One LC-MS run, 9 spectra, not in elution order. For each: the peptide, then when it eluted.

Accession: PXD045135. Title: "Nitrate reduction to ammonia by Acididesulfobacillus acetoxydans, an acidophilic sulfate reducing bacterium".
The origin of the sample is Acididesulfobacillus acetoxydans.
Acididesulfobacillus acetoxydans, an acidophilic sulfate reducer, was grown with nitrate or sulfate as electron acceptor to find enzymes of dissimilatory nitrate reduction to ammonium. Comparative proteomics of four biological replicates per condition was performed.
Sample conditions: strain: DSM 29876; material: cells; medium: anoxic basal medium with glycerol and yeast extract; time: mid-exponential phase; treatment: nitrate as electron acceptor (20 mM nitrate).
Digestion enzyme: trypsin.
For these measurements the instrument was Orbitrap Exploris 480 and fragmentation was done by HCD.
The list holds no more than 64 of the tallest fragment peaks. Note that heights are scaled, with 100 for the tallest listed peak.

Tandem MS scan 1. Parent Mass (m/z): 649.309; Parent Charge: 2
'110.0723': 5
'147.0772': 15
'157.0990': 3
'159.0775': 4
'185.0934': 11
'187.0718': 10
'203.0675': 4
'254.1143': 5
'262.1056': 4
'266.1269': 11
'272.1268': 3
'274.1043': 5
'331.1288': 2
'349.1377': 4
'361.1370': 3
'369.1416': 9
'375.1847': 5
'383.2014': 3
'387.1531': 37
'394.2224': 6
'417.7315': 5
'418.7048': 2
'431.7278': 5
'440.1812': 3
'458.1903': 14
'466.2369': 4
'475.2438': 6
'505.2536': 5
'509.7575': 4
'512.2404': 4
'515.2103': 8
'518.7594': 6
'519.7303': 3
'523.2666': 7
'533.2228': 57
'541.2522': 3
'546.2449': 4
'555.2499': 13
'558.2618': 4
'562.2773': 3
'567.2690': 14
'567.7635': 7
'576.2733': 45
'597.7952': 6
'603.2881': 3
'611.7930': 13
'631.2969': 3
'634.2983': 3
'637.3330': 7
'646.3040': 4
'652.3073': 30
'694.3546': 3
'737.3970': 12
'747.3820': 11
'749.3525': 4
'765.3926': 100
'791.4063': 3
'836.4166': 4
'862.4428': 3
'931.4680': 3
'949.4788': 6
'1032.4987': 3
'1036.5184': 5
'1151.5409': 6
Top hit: AGHKEEIPSSDAG, probability 99%
Ion assignments: imm(H) = 110.0723, y2 = 147.0772, int(PS-CO) = 157.0990, int(DA-CO) = 159.0775, int(PS) = 185.0934, int(DA) = 187.0718, int(SD) = 203.0675, int(PSS-H2O) = 254.1143, y3 = 262.1056, b3 = 266.1269, int(PSS) = 272.1268, int(SDA) = 274.1043, y4-H2O = 331.1288, y4 = 349.1377, int(SSDA) = 361.1370, b7++ = 383.2014, int(PSSD) = 387.1531, b4 = 394.2224, b8++ = 431.7278, int(PSSDA) = 458.1903, b9-H2O++ = 466.2369, b9++ = 475.2438, b5-H2O = 505.2536, b10-H2O++ = 509.7575, y6-H2O = 515.2103, b10++ = 518.7594, b5 = 523.2666, y6 = 533.2228, b11-H2O++ = 567.2690, b11-NH3++ = 567.7635, b11++ = 576.2733, b12++ = 611.7930, b6-H2O = 634.2983, y7 = 646.3040, b6 = 652.3073, a7 = 737.3970, b7-H2O = 747.3820, b7 = 765.3926, b8 = 862.4428, b9-H2O = 931.4680, b9 = 949.4788, y10 = 1032.4987, b10 = 1036.5184, b11 = 1151.5409
RT: 6.3 min

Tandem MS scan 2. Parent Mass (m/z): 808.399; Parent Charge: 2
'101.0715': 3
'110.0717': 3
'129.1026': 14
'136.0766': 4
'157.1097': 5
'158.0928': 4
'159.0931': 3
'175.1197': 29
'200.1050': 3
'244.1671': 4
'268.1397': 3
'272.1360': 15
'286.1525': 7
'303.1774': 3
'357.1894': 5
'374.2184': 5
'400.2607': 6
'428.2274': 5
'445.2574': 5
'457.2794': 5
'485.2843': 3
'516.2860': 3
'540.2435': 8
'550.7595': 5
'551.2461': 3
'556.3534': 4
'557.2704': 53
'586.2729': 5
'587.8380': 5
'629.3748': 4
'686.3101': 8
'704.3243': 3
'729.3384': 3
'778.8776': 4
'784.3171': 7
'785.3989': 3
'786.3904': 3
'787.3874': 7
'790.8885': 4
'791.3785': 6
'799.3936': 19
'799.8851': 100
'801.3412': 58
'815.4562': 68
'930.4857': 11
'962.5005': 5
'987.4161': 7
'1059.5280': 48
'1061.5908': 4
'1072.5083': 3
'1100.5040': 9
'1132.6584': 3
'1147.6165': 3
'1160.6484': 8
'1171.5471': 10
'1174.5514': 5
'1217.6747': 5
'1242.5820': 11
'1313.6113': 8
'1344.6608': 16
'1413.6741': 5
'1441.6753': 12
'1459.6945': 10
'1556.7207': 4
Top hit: RDGLDEDWLAAAQR, probability 99%
Ion assignments: imm(Q) = 101.0715, y1-H2O = 157.1097, y1-NH3 = 158.0928, imm(W) = 159.0931, y1 = 175.1197, int(AQ) = 200.1050, b2 = 272.1360, y2-NH3 = 286.1525, y2 = 303.1774, y3-NH3 = 357.1894, y3 = 374.2184, y4-NH3 = 428.2274, y4 = 445.2574, y5 = 516.2860, b5-NH3 = 540.2435, b9++ = 550.7595, b5 = 557.2704, b10++ = 586.2729, y6 = 629.3748, b6 = 686.3101, b7-NH3 = 784.3171, precursor-H2O++ = 799.3936, precursor-NH3++ = 799.8851, b7 = 801.3412, y7 = 815.4562, y8 = 930.4857, b8 = 987.4161, y9 = 1059.5280, a9 = 1072.5083, b9 = 1100.5040, b10 = 1171.5471, y10 = 1174.5514, b11 = 1242.5820, b12 = 1313.6113, y12 = 1344.6608, a13 = 1413.6741, b13 = 1441.6753, y13 = 1459.6945
RT: 26.7 min

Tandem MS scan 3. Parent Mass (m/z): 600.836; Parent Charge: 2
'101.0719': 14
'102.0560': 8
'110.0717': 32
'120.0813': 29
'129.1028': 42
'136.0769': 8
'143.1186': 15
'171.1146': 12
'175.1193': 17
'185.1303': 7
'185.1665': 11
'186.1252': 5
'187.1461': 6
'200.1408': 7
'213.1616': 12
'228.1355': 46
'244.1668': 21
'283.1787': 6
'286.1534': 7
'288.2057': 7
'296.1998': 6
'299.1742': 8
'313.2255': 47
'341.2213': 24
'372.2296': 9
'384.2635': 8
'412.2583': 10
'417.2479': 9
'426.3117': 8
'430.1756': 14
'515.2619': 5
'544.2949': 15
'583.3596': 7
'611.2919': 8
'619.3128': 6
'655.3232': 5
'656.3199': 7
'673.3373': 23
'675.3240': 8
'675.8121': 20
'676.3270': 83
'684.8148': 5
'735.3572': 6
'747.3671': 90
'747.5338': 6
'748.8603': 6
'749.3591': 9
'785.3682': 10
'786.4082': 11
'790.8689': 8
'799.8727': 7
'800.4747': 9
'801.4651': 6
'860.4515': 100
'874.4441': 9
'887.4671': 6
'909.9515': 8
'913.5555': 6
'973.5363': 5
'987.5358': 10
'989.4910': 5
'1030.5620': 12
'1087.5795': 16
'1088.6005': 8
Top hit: LGGILAGSDELR, probability 99%
Ion assignments: imm(E) = 102.0560, a2 = 143.1186, b2 = 171.1146, y1 = 175.1193, int(LA) = 185.1303, a3 = 200.1408, b3 = 228.1355, y2 = 288.2057, a4 = 313.2255, b4 = 341.2213, y3 = 417.2479, y11++ = 544.2949, y5 = 619.3128, y6 = 676.3270, y7 = 747.3671, y8 = 860.4515, y9 = 973.5363, y10 = 1030.5620, y11 = 1087.5795
RT: 24.6 min

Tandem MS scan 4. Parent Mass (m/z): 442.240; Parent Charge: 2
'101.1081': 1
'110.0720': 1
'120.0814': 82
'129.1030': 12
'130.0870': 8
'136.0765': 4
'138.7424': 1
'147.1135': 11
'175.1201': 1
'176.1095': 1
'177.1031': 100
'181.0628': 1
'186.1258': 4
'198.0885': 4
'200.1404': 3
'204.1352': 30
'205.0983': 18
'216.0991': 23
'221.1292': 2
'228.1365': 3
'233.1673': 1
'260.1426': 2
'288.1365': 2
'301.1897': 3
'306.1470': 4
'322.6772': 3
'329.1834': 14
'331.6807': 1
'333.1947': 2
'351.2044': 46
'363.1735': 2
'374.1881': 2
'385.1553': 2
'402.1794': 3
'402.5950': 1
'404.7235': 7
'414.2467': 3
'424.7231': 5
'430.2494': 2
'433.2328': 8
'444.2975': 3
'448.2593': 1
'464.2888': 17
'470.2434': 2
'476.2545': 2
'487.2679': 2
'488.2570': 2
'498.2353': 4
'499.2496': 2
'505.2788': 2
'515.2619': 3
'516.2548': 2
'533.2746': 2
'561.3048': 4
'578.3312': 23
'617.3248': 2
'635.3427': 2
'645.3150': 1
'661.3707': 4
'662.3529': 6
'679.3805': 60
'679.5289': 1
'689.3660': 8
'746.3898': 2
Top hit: GFTNIFGK, probability 99%
Ion assignments: imm(K) = 101.1081, imm(F) = 120.0814, y1-H2O = 129.1030, y1-NH3 = 130.0870, y1 = 147.1135, a2 = 177.1031, y2-H2O = 186.1258, int(TN-H2O) = 198.0885, int(NI-CO) = 200.1404, y2 = 204.1352, b2 = 205.0983, int(TN) = 216.0991, int(NI) = 228.1365, b3-H2O = 288.1365, b3 = 306.1470, int(TNI) = 329.1834, y6-NH3++ = 331.6807, y3-H2O = 333.1947, y3 = 351.2044, b4-H2O = 402.1794, y7-H2O++ = 404.7235, precursor-H2O++ = 433.2328, y4 = 464.2888, int(FTNI) = 476.2545, a5 = 505.2788, b5-H2O = 515.2619, b5 = 533.2746, y5-NH3 = 561.3048, y5 = 578.3312, y6-H2O = 661.3707, y6-NH3 = 662.3529, y6 = 679.3805
RT: 26.9 min

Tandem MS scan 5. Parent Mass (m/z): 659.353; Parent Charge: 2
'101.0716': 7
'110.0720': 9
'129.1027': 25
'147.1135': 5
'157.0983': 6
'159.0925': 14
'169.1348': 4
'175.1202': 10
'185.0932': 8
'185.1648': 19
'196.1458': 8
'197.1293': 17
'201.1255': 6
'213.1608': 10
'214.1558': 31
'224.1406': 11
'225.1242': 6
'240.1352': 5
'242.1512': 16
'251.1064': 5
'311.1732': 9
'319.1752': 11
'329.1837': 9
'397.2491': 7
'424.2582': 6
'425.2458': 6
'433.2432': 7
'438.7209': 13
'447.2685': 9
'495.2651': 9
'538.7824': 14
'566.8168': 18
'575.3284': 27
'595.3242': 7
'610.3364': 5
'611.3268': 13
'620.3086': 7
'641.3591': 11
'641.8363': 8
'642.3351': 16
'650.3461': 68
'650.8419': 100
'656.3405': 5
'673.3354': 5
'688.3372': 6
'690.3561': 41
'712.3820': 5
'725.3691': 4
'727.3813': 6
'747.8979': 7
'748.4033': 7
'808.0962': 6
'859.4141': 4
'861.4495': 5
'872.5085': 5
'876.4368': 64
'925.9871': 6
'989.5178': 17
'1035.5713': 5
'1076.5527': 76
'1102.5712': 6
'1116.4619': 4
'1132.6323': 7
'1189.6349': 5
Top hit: QLSLWDQKGSR, probability 99%
Ion assignments: a1 = 101.0716, imm(W) = 159.0925, y1 = 175.1202, int(LS) = 201.1255, a2 = 214.1558, b2-H2O = 224.1406, b2-NH3 = 225.1242, b2 = 242.1512, b3-H2O = 311.1732, y3 = 319.1752, b3 = 329.1837, b4-H2O = 424.2582, b4-NH3 = 425.2458, y7++ = 438.7209, y4 = 447.2685, y8++ = 495.2651, y9++ = 538.7824, y5 = 575.3284, y10++ = 595.3242, b5-H2O = 610.3364, b5-NH3 = 611.3268, precursor-H2O++ = 650.3461, precursor-NH3++ = 650.8419, y6-NH3 = 673.3354, y6 = 690.3561, b6-H2O = 725.3691, y7-NH3 = 859.4141, y7 = 876.4368, y8 = 989.5178, y9 = 1076.5527, y10 = 1189.6349
RT: 18.1 min

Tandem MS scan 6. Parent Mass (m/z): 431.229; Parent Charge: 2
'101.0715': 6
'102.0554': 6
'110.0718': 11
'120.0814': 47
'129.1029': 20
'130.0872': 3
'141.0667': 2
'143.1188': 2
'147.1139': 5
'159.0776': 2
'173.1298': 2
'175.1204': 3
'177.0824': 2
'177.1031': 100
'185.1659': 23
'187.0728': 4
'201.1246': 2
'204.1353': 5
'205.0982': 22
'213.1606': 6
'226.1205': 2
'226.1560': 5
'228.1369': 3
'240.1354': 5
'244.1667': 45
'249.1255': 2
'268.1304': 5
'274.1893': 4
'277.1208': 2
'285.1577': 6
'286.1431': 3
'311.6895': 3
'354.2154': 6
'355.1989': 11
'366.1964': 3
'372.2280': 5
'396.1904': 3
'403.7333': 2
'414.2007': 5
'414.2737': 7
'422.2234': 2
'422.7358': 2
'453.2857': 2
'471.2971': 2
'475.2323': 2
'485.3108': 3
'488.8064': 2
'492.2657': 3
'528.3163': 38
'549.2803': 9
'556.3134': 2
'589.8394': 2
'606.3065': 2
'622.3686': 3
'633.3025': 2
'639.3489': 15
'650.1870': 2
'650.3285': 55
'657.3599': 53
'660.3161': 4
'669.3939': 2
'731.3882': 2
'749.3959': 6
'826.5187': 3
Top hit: GFEGVQPK, probability 99%
Ion assignments: imm(Q) = 101.0715, imm(E) = 102.0554, imm(F) = 120.0814, y1-H2O = 129.1029, y1-NH3 = 130.0872, y1 = 147.1139, a2 = 177.1031, b2 = 205.0982, int(QP) = 226.1205, y2-H2O = 226.1560, int(VQ) = 228.1369, y2 = 244.1667, int(FE-CO) = 249.1255, int(EGV-H2O) = 268.1304, int(FE) = 277.1208, int(GVQ) = 285.1577, int(EGV) = 286.1431, y3-H2O = 354.2154, y3-NH3 = 355.1989, y3 = 372.2280, int(EGVQ) = 414.2007, precursor-H2O++ = 422.2234, y4-H2O = 453.2857, y4 = 471.2971, y5 = 528.3163, y6-H2O = 639.3489, y6 = 657.3599
Likely also present: ADKAGIIHAPIGK [z=3] - b2 = 187.0728, y2 = 204.1353, y4 = 414.2737, y5 = 485.3108, b6 = 556.3134, y6 = 622.3686, b7 = 669.3939
RT: 10.3 min

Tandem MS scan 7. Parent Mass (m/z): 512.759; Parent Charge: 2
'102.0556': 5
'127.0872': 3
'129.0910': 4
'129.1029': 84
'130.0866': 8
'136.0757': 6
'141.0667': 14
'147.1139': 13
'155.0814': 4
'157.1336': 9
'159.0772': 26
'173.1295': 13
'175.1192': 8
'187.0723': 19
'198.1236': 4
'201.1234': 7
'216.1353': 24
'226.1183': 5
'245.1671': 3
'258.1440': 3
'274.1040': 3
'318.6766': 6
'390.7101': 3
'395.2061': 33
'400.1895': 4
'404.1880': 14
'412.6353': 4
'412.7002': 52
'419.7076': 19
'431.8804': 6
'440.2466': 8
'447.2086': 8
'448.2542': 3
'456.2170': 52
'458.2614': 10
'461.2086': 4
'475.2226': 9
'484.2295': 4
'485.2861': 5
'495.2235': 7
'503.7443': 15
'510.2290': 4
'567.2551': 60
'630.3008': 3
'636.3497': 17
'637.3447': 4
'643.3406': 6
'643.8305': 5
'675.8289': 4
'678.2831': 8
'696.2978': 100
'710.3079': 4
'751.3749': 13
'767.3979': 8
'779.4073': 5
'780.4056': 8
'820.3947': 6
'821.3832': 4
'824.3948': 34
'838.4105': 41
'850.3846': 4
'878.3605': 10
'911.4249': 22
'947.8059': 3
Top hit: LSKEGDYGR, probability 99%
Ion assignments: imm(E) = 102.0556, imm(Y) = 136.0757, int(EG-CO) = 159.0772, a2 = 173.1295, y1 = 175.1192, int(EG) = 187.0723, int(SK-H2O) = 198.1236, b2 = 201.1234, int(SK) = 216.1353, b5++ = 258.1440, y3 = 395.2061, y7-NH3++ = 404.1880, y7++ = 412.7002, b4-H2O = 440.2466, y8-H2O++ = 447.2086, y8++ = 456.2170, b4 = 458.2614, precursor-H2O++ = 503.7443, y4 = 510.2290, y5 = 567.2551, b6 = 630.3008, y6-H2O = 678.2831, y6 = 696.2978, y7 = 824.3948, b8 = 850.3846, y8 = 911.4249
RT: 5.6 min

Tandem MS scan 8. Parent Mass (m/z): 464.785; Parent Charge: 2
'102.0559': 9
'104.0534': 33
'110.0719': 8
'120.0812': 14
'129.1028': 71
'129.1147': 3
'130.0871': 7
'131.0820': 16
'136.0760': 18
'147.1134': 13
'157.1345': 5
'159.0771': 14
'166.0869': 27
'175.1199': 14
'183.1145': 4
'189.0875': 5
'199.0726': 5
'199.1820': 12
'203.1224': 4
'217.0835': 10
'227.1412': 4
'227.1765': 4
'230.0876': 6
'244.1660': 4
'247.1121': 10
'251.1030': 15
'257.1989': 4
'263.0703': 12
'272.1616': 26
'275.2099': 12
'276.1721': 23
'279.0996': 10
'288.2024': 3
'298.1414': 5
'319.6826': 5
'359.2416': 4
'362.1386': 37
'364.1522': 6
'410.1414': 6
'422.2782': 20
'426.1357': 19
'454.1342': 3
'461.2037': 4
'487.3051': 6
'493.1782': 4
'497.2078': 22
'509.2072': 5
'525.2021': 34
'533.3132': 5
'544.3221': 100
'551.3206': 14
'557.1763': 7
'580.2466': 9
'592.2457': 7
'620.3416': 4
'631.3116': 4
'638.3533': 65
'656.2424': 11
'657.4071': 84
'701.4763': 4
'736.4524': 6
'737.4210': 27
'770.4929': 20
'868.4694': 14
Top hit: SAILGQALR, probability 99%
Ion assignments: imm(R) = 129.1147, a2 = 131.0820, b2 = 159.0771, y1 = 175.1199, a3 = 244.1660, b3 = 272.1616, y2 = 288.2024, y3 = 359.2416, y4 = 487.3051, y5 = 544.3221, y6 = 657.4071, b8-NH3 = 737.4210, y7 = 770.4929
Likely also present: VM(+15.99)DYMVSEFKK [z=3] - y1 = 147.1134, b2 = 247.1121, y2 = 275.2099, b3 = 362.1386, y3 = 422.2782, b4 = 525.2021, y4 = 551.3206, y5 = 638.3533, b5 = 656.2424, y7 = 868.4694
RT: 18.7 min

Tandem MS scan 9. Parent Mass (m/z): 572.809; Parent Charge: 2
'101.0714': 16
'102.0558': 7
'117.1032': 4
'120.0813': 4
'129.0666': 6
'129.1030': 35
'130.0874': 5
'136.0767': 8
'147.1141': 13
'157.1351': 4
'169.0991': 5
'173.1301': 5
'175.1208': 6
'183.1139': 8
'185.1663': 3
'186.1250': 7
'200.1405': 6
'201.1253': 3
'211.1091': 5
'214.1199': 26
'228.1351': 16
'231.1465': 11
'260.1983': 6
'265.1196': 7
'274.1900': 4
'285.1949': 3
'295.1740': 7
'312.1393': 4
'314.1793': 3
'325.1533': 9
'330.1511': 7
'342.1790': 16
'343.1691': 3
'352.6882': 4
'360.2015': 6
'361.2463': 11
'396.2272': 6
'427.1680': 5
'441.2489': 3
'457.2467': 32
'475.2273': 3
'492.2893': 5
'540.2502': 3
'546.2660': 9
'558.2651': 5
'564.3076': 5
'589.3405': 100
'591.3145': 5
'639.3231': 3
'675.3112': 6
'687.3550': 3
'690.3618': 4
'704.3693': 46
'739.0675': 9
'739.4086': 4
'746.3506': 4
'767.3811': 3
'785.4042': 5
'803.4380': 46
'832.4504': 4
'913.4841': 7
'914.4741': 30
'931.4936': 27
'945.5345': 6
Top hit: GGVQVDPMTLK, probability 99%
Ion assignments: imm(Q) = 101.0714, y1-H2O = 129.1030, y1-NH3 = 130.0874, y1 = 147.1141, a3 = 186.1250, int(VQ-CO) = 200.1405, b3 = 214.1199, int(VQ) = 228.1351, y2 = 260.1983, y5++ = 295.1740, int(PMT-H2O) = 312.1393, b4-NH3 = 325.1533, int(PMT) = 330.1511, b4 = 342.1790, y6++ = 352.6882, y3 = 361.2463, b5 = 441.2489, y8-H2O++ = 457.2467, y4 = 492.2893, y5 = 589.3405, y6 = 704.3693, y7 = 803.4380, y8-H2O = 913.4841, y8-NH3 = 914.4741, y8 = 931.4936
RT: 21.1 min